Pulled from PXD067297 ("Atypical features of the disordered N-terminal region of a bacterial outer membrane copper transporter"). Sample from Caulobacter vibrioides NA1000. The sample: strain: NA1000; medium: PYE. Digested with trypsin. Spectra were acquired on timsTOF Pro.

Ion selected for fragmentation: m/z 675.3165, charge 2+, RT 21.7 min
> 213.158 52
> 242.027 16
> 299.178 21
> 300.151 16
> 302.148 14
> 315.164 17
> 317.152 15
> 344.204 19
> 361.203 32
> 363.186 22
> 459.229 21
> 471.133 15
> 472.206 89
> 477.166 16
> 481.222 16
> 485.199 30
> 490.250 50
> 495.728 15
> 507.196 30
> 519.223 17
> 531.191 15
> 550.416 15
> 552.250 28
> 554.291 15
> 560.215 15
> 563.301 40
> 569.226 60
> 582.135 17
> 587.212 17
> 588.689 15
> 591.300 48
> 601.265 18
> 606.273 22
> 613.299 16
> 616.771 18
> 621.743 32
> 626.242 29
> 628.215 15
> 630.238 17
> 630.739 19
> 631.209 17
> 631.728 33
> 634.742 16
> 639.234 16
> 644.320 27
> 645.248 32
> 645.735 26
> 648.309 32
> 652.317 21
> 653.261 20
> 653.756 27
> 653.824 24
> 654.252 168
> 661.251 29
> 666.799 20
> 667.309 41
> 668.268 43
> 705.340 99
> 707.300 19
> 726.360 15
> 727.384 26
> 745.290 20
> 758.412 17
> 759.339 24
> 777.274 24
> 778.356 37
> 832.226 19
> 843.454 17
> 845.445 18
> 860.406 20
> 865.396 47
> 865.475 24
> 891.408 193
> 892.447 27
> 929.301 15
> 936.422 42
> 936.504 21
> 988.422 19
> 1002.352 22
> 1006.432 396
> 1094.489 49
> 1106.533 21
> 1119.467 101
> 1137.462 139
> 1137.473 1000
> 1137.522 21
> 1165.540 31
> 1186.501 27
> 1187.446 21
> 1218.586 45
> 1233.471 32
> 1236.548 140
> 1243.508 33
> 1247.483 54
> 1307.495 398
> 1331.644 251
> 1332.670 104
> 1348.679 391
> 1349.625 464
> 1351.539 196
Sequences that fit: {"LVMDGENTEVDK": "confident"}
PTMs: none; Formula: C55H92N14O23S; Error: +0.3 ppm; Matched intensity: 43%; Protein match: Chemotaxis protein CheA (cheAI, A0A0H3C5E9); Protein positions: 451-462; Protein's organism: Caulobacter vibrioides; Observed mass: 1348.618 Da
Explained peaks: y3 = 361.203 | y4 = 490.250 | y5 = 591.300 | y6 = 705.340 | y8 = 891.408 | y9 = 1006.432 | y10 = 1137.473 | y11 = 1236.548 | b2 = 213.158 | b3 = 344.204 | b4 = 459.229 | b7 = 759.339 | y9-H2O = 988.422 | y10-H2O = 1119.467 | b11-NH3 = 1186.501 | prec-NH3 2+ = 666.799 | prec = 1349.625